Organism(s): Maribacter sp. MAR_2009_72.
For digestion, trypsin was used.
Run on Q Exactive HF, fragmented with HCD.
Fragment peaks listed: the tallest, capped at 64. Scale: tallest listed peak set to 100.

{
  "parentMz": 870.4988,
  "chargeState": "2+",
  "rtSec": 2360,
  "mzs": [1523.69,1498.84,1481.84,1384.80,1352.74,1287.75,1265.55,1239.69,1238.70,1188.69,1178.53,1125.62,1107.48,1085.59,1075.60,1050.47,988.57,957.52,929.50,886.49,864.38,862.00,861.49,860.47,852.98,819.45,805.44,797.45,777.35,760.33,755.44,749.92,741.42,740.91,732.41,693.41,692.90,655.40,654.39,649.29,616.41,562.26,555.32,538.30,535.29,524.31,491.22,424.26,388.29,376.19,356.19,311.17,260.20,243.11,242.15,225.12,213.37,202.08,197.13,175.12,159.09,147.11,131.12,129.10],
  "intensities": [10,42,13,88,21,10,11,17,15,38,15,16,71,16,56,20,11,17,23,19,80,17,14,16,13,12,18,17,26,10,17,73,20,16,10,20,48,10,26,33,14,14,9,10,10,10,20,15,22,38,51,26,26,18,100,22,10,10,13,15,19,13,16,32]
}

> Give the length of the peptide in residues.
Length: 15 residues.

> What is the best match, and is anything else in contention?
1. IQNPVISKEDLDKIK: almost certain

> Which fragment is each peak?
129.10 [y1-18], 147.11 [y1], 197.13 [internal-PV], 225.12 [b2-17], 242.15 [b2], 243.11 [internal-QN], 260.20 [y2], 311.17 [internal-NPV], 356.19 [b3], 388.29 [y3], 424.26 [internal-NPVI], 535.29 [b5-17], 538.30 [y9^2], 616.41 [y5], 692.90 [y12^2], 740.91 [b13^2], 741.42 [y13-17^2], 749.92 [y13^2], 797.45 [b14^2], 805.44 [y14-17^2], 860.47 [y7], 861.49 [precursor-18^2], 862.00 [precursor-17^2], 988.57 [y8], 1075.60 [y9], 1188.69 [y10], 1287.75 [y11], 1384.80 [y12], 1498.84 [y13]